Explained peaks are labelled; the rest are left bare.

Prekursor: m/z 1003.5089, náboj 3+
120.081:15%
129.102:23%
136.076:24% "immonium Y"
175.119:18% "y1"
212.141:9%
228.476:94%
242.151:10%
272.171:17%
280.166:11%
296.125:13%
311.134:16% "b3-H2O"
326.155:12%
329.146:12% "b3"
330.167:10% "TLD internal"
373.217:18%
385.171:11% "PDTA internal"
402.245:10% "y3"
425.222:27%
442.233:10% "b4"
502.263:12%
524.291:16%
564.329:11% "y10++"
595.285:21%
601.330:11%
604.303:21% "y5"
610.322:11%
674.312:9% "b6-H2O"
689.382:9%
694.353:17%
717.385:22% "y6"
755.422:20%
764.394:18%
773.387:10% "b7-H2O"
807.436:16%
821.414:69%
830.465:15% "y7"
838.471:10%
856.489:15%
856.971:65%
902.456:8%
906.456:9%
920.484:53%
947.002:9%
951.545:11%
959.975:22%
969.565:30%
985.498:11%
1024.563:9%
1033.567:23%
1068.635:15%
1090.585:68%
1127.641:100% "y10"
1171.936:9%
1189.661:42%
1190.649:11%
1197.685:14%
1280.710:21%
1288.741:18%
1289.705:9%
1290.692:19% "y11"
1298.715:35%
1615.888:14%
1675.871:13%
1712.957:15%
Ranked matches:
1. EAQLYSVDVTLDPDTAYPSLILSDNLR 90%
Mods: none | Formula: C133H210N32O47 | Monoisotopic mass: 3007.5026 Da | Explained intensity: 24% | Bond coverage: 9 of 26 | Protein: Zinc finger protein RFP (TRIM27, P14373) | Location: 310-336 | Organism: Homo sapiens | Residues whose order the peaks leave open: E1-Q3, Y5-A16, P18-L20, S23-D24, N25-L26
Probably mixed in: KEVVEAVTIVETPPMVVVGIVGYVETPR [z=3] - y2 = 272.171, y3 = 373.217, y4 = 502.263, y5 = 601.330, y6 = 764.394, y7 = 821.414, y8 = 920.484, b9 = 969.565, y9 = 1033.567, b10 = 1068.635, y10 = 1090.585, y11 = 1189.661, b12 = 1298.715, y15 = 1615.888

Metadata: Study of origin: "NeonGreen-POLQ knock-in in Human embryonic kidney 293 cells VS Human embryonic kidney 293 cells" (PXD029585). Species: Homo sapiens. Sample details: strain: HEK-293T; material: nuclear extract; extract: mNeonGreen-Trap immunoprecipitation. Protein digestion was performed with trypsin. How were the spectra acquired? On Orbitrap Exploris 480, using HCD.